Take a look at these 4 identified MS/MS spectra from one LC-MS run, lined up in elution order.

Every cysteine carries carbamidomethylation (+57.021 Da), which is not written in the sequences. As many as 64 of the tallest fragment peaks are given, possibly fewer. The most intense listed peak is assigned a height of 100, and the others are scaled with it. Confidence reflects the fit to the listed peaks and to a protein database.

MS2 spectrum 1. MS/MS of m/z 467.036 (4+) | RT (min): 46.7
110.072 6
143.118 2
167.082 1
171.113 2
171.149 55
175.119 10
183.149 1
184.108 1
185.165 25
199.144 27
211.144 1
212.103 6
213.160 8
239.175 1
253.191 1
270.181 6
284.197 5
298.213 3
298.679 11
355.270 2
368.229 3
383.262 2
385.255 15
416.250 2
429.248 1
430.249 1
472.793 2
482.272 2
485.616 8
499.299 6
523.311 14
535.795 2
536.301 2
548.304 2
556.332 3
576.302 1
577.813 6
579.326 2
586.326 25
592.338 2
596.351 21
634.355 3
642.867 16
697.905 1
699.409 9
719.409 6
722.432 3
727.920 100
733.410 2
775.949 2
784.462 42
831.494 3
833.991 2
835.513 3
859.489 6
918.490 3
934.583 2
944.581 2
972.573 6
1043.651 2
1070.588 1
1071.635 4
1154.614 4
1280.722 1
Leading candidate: VVVLGLLPRGQHPNPLR
ID confidence: 0.99
Not ruled out: none found
Calculated mass: 1864.1159 Da
From protein: Platelet-activating factor acetylhydrolase IB subunit alpha1 (PAFAH1B3, Q15102)
Position in protein: 133-149
Taxon: Homo sapiens
Precursor neutral mass: 1864.115 Da
Peak annotations:
imm H: 110.072
int. LG-CO: 143.118
int. LG: 171.113
a(2)+: 171.149
y(1)+: 175.119
int. LP-CO: 183.149
int. PN-CO: 184.108
int. VL-CO: 185.165
b(2)+: 199.144
int. LP: 211.144
int. PN: 212.103
int. VL: 213.160
int. VLG: 270.181
int. LGL: 284.197
b(3)+: 298.213
y(5)++: 298.679
y(3)-NH3+: 368.229
int. VLGL: 383.262
y(3)+: 385.255
y(4)-NH3+: 482.272
y(13)+++: 485.616
y(4)+: 499.299
y(14)+++: 523.311
y(15)+++: 556.332
int. PRGQH: 576.302
y(10)-NH3++: 577.813
y(5)-NH3+: 579.326
y(10)++: 586.326
y(5)+: 596.351
y(11)-NH3++: 634.355
y(11)++: 642.867
y(12)++: 699.409
y(13)-NH3++: 719.409
y(13)++: 727.920
y(6)+: 733.410
y(14)-NH3++: 775.949
y(14)++: 784.462
y(15)++: 833.991
y(8)+: 918.490
y(10)-NH3+: 1154.614

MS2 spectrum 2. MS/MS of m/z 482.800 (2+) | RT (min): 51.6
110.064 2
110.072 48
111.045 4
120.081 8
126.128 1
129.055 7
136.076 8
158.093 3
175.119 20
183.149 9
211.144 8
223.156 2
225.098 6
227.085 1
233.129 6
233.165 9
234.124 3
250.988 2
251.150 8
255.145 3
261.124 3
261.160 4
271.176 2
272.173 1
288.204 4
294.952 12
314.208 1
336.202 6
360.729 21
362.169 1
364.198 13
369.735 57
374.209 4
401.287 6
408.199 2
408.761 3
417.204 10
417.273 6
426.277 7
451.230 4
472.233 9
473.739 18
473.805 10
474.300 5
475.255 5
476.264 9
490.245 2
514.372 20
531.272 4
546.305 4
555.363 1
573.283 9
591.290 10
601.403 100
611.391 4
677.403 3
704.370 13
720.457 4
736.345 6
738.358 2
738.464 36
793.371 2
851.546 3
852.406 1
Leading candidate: [Acetyl]-ALHSLLLR
ID confidence: 0.99
Not ruled out: none found
Calculated mass: 963.5866 Da
From protein: Platelet-activating factor acetylhydrolase IB subunit alpha1 (PAFAH1B3, Q15102)
Position in protein: 207-214
Taxon: Homo sapiens
Precursor neutral mass: 963.585 Da
Peak annotations:
imm H: 110.072
y(1)-NH3+: 158.093
y(1)+: 175.119
int. LH-CO: 223.156
int. HS: 225.098
int. LH: 251.150
y(2)-NH3+: 271.176
y(2)+: 288.204
int. SLL: 314.208
a(3)+: 336.202
y(6)-H2O++: 360.729
b(3)+: 364.198
y(6)++: 369.735
y(3)+: 401.287
y(7)-H2O++: 417.273
y(7)++: 426.277
b(4)+: 451.230
y(4)+: 514.372
b(5)-H2O+: 546.305
y(5)+: 601.403
b(6)+: 677.403
y(6)-H2O+: 720.457
y(6)+: 738.464
y(7)+: 851.546

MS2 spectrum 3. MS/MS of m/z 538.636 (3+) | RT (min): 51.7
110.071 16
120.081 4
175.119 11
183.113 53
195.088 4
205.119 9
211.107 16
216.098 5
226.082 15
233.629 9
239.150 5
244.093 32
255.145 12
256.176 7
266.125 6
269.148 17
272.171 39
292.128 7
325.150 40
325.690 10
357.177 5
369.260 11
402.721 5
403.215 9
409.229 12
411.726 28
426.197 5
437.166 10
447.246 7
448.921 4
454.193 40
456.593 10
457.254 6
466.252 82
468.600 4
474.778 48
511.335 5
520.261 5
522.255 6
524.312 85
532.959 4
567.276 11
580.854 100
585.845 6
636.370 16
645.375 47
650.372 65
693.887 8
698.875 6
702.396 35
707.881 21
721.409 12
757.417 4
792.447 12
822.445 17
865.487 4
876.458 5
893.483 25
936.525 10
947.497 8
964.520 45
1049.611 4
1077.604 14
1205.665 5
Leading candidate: [Gln->pyro-Glu]-QVNELVRAALAGHPR
ID confidence: 0.99
Not ruled out: none found
Calculated mass: 1612.8798 Da
From protein: Platelet-activating factor acetylhydrolase IB subunit alpha1 (PAFAH1B3, Q15102)
Position in protein: 154-168
Taxon: Homo sapiens
Precursor neutral mass: 1612.886 Da
Peak annotations:
imm H: 110.071
y(1)+: 175.119
a(2)+: 183.113
int. GH: 195.088
y(3)++: 205.119
b(2)+: 211.107
int. NE-CO: 216.098
int. NE-H2O: 226.082
y(4)++: 233.629
int. NE: 244.093
y(2)-NH3+: 255.145
int. VR: 256.176
int. AGH: 266.125
y(5)++: 269.148
y(2)+: 272.171
b(3)+: 325.150
y(6)++: 325.690
int. NEL: 357.177
int. LVR: 369.260
b(7)-H2O++: 402.721
b(7)-NH3++: 403.215
y(3)+: 409.229
b(7)++: 411.726
a(4)+: 426.197
b(4)-NH3+: 437.166
b(8)++: 447.246
b(4)+: 454.193
y(4)+: 466.252
y(13)+++: 468.600
y(9)++: 474.778
y(5)-NH3+: 520.261
y(10)++: 524.312
precursor-NH3+++: 532.959
b(5)+: 567.276
y(11)++: 580.854
y(12)-H2O++: 636.370
y(12)++: 645.375
y(6)+: 650.372
y(13)-NH3++: 693.887
y(13)++: 702.396
y(7)+: 721.409
y(8)+: 792.447
b(7)+: 822.445
a(8)+: 865.487
b(8)-NH3+: 876.458
b(8)+: 893.483
a(9)+: 936.525
b(9)-NH3+: 947.497
b(9)+: 964.520
a(10)+: 1049.611
b(10)+: 1077.604
b(12)+: 1205.665

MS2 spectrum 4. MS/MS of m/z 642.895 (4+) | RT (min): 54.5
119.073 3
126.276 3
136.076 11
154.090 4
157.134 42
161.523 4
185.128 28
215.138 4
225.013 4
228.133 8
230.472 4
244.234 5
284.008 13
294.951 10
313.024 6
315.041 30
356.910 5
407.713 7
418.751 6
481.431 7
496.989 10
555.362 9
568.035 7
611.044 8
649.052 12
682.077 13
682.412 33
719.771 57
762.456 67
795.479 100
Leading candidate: AIVQLVNERQPQARVVVLGLLPR
ID confidence: 0.90
Not ruled out: none found
Calculated mass: 2567.5388 Da
From protein: Platelet-activating factor acetylhydrolase IB subunit alpha1 (PAFAH1B3, Q15102)
Position in protein: 119-141
Taxon: Homo sapiens
Precursor neutral mass: 2567.551 Da
Peak annotations:
a(2)+: 157.134
b(2)+: 185.128
int. VQ: 228.133
y(5)+: 555.362
y(16)+++: 611.044
y(17)+++: 649.052
y(18)+++: 682.077
y(19)+++: 719.771
y(20)+++: 762.456
y(21)+++: 795.479

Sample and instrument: The sample material stems from Homo sapiens. Proteins were proteolysed with trypsin. How were the ions fragmented? By HCD.